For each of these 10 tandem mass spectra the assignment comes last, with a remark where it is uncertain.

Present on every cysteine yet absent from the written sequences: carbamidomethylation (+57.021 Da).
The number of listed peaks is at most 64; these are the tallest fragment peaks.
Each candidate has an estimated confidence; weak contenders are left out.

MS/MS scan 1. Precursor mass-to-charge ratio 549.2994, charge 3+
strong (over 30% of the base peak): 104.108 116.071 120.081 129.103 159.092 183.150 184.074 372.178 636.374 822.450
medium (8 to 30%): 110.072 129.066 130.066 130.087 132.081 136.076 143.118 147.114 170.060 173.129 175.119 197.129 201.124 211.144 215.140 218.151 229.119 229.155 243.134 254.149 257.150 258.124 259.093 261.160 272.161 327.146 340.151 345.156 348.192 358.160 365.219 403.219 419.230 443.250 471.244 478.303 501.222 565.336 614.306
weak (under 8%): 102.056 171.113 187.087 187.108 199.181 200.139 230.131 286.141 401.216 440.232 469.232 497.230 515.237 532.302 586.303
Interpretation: IE[Methyl]DVE[Methyl]PIWASLFAK (more likely than not, 75%); or IED[Methyl]VE[Methyl]PIWASLFAK (less likely, 10%); or something unlisted (less likely, 15%)
Peak assignments, taking the likeliest candidate: 159.09 immonium W, 120.08 immonium F, 822.45 y7, 129.10 y1-H2O, 183.15 internal PI-CO, 636.37 y6, 372.18 b3, 358.16 internal E[Methyl]DV, 365.22 y3, 565.34 y5, 471.24 b4, 229.16 a2, 218.15 y2, 147.11 y1, 201.12 y2-NH3, 614.31 b5, 501.22 internal E[Methyl]DVE[Methyl], 254.15 internal ASL-H2O, 130.09 y1-NH3, 211.14 internal PI, 259.09 internal E[Methyl]D, 258.12 internal WA, 257.15 b2, 478.30 y4, 340.15 internal E[Methyl]DV-H2O, 403.22 y7-NH3++, 345.16 internal WAS, 443.25 a4, 327.15 internal WAS-H2O, 419.23 internal ASLF, 348.19 y3-NH3, 272.16 internal ASL, 215.14 internal VE[Methyl]-CO, 261.16 internal LF, 243.13 internal VE[Methyl], 200.14 y2-H2O, 230.13 internal WA-CO

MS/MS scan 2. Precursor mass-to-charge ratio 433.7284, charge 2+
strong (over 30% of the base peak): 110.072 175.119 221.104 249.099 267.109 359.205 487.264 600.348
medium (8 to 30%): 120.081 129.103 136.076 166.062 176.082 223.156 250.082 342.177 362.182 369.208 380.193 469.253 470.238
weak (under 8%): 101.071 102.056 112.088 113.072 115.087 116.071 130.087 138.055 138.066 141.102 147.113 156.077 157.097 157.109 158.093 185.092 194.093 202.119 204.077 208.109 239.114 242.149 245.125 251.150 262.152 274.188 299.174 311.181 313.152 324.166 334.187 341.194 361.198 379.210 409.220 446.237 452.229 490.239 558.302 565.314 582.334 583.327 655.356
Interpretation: EHIQPSR (almost certain, 99%)
Peak assignments: 249.10 b2-H2O, 600.35 y5, 359.21 y3, 267.11 b2, 110.07 immonium H, 175.12 y1, 487.26 y4, 342.18 y3-NH3, 470.24 y4-NH3, 469.25 y4-H2O, 362.18 b3-H2O, 380.19 b3, 223.16 internal HI-CO, 369.21 y6++, 158.09 y1-NH3, 239.11 a2, 251.15 internal HI, 245.13 y2-NH3, 341.19 y3-H2O, 112.09 immonium R-NH3, 379.21 internal HIQ, 262.15 y2, 313.15 internal QPS, 185.09 internal PS, 242.15 internal IQ, 102.06 a1, 490.24 b4-H2O, 582.33 y5-H2O, 583.33 y5-NH3, 157.10 internal PS-CO, 101.07 immonium Q, 157.11 y1-H2O

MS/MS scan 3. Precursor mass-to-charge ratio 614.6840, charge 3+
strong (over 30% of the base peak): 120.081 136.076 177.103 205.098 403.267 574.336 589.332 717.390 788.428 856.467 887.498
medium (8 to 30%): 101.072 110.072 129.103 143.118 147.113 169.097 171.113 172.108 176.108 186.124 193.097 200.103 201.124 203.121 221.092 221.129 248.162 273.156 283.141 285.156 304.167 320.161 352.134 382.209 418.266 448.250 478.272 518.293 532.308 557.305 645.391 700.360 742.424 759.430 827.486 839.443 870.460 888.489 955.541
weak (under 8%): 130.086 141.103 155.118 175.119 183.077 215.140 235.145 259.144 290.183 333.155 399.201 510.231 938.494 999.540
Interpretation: KGFQLPANVVAQADLTR[Methyl] (highly likely, 85%); or something unlisted (less likely, 15%)
Peak assignments: 120.08 immonium F, 788.43 y7, 856.47 b8, 177.10 internal GF-CO, 403.27 y3, 205.10 internal GF, 589.33 y5, 574.34 b5, 887.50 y8, 717.39 y6, 283.14 internal PAN, 955.54 b9, 742.42 b7, 200.10 internal AQ, 101.07 immonium Q, 518.29 y4, 382.21 internal PANV, 557.31 b5-NH3, 478.27 b9++, 700.36 y6-NH3, 273.16 y2-NH3, 143.12 internal VA-CO, 172.11 y1-NH3, 839.44 b8-NH3, 169.10 b2-NH3, 186.12 b2, 171.11 internal VA, 285.16 internal ANV, 215.14 internal LT, 290.18 y2, 333.16 internal GFQ

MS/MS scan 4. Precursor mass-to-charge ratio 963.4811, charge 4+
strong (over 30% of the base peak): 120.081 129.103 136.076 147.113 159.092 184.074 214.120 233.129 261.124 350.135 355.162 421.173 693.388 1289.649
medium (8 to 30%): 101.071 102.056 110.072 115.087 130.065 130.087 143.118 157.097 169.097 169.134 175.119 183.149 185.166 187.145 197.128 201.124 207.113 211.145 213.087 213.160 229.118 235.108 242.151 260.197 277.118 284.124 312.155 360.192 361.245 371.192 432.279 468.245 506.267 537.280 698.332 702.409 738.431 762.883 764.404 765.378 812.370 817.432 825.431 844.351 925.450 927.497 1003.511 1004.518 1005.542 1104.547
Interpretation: AYDAIEGAVGGKPIWVTETGWPYVGQTWDQAAATIK as its M+1 isotope (highly likely, 90%)
Peak assignments: 159.09 immonium W, 136.08 immonium Y, 350.14 b3, 129.10 y1-H2O, 421.17 b4, 147.11 y1, 214.12 internal VGG, 1289.65 y12, 207.11 a2, 235.11 b2, 360.19 internal PYV, 101.07 immonium Q, 1004.52 y9 13C, 1003.51 y9, 130.09 y1-NH3, 371.19 internal AIEG, 361.25 y3, 260.20 y2, 702.41 y7, 432.28 y4, 102.06 immonium E

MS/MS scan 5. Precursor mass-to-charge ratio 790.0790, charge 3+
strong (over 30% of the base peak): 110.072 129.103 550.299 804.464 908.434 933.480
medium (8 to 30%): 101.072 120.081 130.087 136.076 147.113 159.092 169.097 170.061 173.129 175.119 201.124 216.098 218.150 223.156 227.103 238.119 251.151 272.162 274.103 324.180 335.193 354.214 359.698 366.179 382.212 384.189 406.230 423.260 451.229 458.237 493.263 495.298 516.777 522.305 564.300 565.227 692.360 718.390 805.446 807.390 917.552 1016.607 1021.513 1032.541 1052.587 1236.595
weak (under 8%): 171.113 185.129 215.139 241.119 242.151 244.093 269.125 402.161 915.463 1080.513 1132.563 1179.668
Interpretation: HIEAVPASQVVSQITDGAASASTK as its M+1 isotope (almost certain, 99%)
Peak assignments: 550.30 b5, 110.07 immonium H, 908.43 y10, 129.10 y1-H2O, 933.48 b9, 216.10 internal SQ, 692.36 y8, 101.07 immonium Q, 493.26 y5, 451.23 b4, 147.11 y1, 324.18 b6++, 384.19 internal PASQ, 718.39 b7, 251.15 b2, 564.30 y6, 359.70 b7++, 1021.51 y11, 274.10 internal TDG, 807.39 y9, 1032.54 b10, 335.19 y3, 522.31 a5, 516.78 b10++, 223.16 a2, 458.24 b9-H2O++, 169.10 internal PA, 130.09 y1-NH3, 406.23 y4, 244.09 internal DGA, 171.11 internal AV, 215.14 internal IT, 915.46 b9-H2O, 242.15 internal QI

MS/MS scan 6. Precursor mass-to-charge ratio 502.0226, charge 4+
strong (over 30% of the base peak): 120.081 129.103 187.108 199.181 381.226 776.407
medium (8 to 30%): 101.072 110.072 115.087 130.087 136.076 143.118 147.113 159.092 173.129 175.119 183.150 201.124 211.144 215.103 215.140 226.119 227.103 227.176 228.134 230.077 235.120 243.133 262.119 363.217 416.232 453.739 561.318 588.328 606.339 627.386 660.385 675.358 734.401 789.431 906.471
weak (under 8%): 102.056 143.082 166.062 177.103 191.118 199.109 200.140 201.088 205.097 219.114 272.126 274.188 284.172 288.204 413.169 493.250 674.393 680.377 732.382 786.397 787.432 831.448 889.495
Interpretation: FAAEIAGVQPLPEEGIPHK as its M+2 isotope (highly likely, 90%)
Peak assignments: 120.08 immonium F, 129.10 y1-H2O, 381.23 y3, 110.07 immonium H, 906.47 y8, 147.11 y1, 101.07 immonium Q, 130.09 y1-NH3, 453.74 y8++, 228.13 internal AGV, 363.22 y3-H2O, 219.11 b2, 284.17 y2, 102.06 immonium E, 680.38 y6, 191.12 y3++, 413.17 internal PEEG, 272.13 internal AAE

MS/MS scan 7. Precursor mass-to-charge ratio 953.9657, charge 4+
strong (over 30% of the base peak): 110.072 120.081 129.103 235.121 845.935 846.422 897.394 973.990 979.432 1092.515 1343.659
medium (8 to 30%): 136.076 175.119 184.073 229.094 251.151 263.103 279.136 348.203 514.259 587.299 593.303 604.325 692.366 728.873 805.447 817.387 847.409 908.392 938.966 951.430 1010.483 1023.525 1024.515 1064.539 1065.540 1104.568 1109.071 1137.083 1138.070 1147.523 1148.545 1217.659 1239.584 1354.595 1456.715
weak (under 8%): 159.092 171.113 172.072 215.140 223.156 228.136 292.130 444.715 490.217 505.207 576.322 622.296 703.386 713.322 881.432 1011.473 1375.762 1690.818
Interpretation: ERLDFSCAIFDAN[Deamidated]GGLVANAPHLPVHLGSMSTCVR (about even, 50%); or ERLDFSCAIFDANGGLVANAPHLPVHLGSMSTCVR as its M+1 isotope (less likely, 35%)
Peak assignments, taking the likeliest candidate: 1343.66 y12, 120.08 immonium F, 979.43 b8, 1092.52 b9, 897.39 y8, 110.07 immonium H, 235.12 internal PH, 973.99 y18++, 845.94 y15++, 1023.53 y19++, 175.12 y1, 1010.48 y9, 263.10 internal DF, 348.20 internal PHL, 1147.52 y10, 908.39 b7, 251.15 internal HL, 1354.60 b11, 514.26 b4, 951.43 a8, 1456.72 y13, 1239.58 b10, 728.87 y13++, 1137.08 y22++, 1064.54 b30+++, 622.30 y5, 490.22 b8++, 1690.82 y15, 228.14 internal GGL, 713.32 b12++, 223.16 internal HL-CO, 881.43 y16++, 171.11 internal GL

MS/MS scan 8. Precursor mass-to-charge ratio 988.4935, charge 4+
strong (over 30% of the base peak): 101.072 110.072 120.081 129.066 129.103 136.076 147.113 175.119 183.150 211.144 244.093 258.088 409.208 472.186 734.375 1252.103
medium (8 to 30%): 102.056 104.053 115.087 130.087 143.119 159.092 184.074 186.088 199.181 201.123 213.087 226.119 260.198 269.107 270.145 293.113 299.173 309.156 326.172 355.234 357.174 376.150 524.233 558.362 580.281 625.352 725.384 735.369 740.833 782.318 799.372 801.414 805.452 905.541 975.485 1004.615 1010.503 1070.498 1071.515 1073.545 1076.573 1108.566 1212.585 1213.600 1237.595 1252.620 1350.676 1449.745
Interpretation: GAEYGPLISSLLSSAPCVDYFIGSIHHTAGIPIDFDK as its M+3 isotope (highly likely, 90%)
Peak assignments: 734.38 y6, 110.07 immonium H, 120.08 immonium F, 129.10 y1-H2O, 136.08 immonium Y, 147.11 y1, 472.19 internal PCVD, 129.07 b2, 409.21 y3, 101.07 a2, 102.06 immonium E, 524.23 y4, 326.17 internal PID, 130.09 y1-NH3, 801.41 b8, 1213.60 y11, 1076.57 y10, 1350.68 y12, 782.32 internal PCVDYF, 975.49 b10, 1073.55 y19++

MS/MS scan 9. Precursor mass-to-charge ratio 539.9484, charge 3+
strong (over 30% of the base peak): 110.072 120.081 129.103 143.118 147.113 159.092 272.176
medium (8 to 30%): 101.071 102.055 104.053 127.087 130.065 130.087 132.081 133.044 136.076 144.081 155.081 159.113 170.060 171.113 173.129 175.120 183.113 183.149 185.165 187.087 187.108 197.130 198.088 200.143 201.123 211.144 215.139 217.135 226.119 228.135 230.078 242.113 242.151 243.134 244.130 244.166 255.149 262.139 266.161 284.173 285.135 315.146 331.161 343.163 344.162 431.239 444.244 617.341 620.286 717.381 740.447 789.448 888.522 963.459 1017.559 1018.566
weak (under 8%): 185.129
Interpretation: WLSGPLSCVSVFHK as its M+1 isotope (highly likely, 85%); or something unlisted (less likely, 15%)
Peak assignments: 129.10 y1-H2O, 120.08 immonium F, 159.09 immonium W, 110.07 immonium H, 272.18 a2, 147.11 y1, 130.09 y1-NH3, 284.17 y2, 133.04 immonium C(cam), 617.34 y5, 266.16 y2-H2O, 431.24 y3, 963.46 y8, 242.11 internal SGP

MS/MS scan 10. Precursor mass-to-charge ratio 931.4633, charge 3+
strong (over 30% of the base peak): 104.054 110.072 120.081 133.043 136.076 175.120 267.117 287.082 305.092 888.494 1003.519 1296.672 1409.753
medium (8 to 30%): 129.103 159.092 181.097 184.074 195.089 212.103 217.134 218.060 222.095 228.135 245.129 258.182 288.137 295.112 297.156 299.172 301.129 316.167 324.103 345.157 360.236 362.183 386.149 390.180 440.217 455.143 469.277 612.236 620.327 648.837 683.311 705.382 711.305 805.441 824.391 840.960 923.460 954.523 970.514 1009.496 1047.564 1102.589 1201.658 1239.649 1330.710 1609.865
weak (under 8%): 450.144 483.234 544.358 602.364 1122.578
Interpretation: GGAGFFPFAPGGLDGIESAAALEDQLRK as its M+1 isotope (about even, 60%); or something unlisted (about even, 40%)
Peak assignments: 120.08 immonium F, 970.51 y19++, 129.10 y1-H2O, 362.18 a5, 1330.71 y12, 390.18 b5, 1201.66 y11, 544.36 y4

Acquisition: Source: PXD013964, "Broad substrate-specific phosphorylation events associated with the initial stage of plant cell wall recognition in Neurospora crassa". The analysed material came from Neurospora crassa. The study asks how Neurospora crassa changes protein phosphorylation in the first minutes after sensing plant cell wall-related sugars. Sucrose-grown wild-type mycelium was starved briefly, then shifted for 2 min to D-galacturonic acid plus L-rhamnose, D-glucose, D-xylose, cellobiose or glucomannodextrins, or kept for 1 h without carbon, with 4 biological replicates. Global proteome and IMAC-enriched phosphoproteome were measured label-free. Conditions of this sample: strain: FGSC 2489; genotype: wild type; medium: Vogel's salts, pre-grown on 2% sucrose; treatment: cellobiose; dose: 0.5%; time: 2 minute. The proteins had been digested by trypsin. The mass spectrometer was Q Exactive.